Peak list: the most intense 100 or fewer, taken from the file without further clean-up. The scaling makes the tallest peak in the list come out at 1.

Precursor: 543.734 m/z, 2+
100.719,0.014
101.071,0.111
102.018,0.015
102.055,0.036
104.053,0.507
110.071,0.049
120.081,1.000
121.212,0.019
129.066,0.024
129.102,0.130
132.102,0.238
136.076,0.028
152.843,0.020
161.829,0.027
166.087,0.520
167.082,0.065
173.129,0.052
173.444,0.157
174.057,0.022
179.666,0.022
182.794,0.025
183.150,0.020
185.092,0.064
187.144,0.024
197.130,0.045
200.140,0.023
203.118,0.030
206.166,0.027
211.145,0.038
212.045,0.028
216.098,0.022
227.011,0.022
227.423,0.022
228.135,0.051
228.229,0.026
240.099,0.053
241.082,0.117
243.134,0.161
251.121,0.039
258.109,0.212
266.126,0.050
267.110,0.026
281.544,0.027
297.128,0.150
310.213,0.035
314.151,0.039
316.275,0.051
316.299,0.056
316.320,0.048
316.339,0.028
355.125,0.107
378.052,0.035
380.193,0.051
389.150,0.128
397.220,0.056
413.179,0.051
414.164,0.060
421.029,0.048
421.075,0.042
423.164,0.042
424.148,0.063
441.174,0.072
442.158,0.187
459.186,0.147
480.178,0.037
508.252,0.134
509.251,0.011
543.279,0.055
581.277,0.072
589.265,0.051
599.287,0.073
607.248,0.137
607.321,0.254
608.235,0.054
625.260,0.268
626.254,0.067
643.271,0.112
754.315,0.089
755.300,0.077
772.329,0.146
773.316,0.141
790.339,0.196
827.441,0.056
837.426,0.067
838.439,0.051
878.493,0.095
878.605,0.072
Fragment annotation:
166.09,y1
297.13,y2
258.11,b2
459.19,b4
643.27,b6
790.34,b7
240.10,b2-H2O
241.08,b2-NH3
355.13,b3-NH3
441.17,b4-H2O
442.16,b4-NH3
625.26,b6-H2O
772.33,b7-H2O
773.32,b7-NH3
101.07,a1
167.08,internal-SP-H2O
185.09,internal-SP
102.06,Imm-E
104.05,Imm-M
120.08,Imm-F
Candidate sequences:
  QENSPSFMF: confident
Molecular formula: C48H67N11O16S
Theoretical neutral mass: 1085.4488 Da
Intensity explained: 53%
Cleavages seen: 5 of 8
Organism: Homo sapiens
Residues the ladder does not order: Q1-E2, N3-S4, P5-S6

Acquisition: Sample source (organism): Homo sapiens. These are peptides measured without any protease digest. Instrument: Orbitrap Fusion.